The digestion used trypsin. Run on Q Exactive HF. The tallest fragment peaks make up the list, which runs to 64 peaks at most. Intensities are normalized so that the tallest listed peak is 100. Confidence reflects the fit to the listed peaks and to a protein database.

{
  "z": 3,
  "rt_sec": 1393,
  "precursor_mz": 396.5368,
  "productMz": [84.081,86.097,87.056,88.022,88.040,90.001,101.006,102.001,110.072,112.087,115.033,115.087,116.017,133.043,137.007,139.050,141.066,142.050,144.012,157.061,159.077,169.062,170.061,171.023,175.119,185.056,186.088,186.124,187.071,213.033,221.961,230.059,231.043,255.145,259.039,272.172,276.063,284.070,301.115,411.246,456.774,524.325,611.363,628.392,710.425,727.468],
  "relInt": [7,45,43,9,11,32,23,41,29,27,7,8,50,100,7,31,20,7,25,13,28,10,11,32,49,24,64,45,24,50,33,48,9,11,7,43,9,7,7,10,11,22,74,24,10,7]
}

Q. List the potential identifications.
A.
#1 C[Carbamidomethyl]DANVSLRPR (0.99)

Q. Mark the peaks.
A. y1 = 175.119, y2 = 272.172, y5 = 628.392, y6 = 727.468, y8²⁺ = 456.774, b2 = 276.063, y2-NH3 = 255.145, y3-NH3 = 411.246, y4-NH3 = 524.325, y5-NH3 = 611.363, y6-NH3 = 710.425, a1 = 133.043, DAN internal = 301.115, Imm-L/I = 86.097, Imm-N = 87.056, Imm-D = 88.040, Imm-R-NH3 = 112.087

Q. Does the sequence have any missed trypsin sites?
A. No site was missed.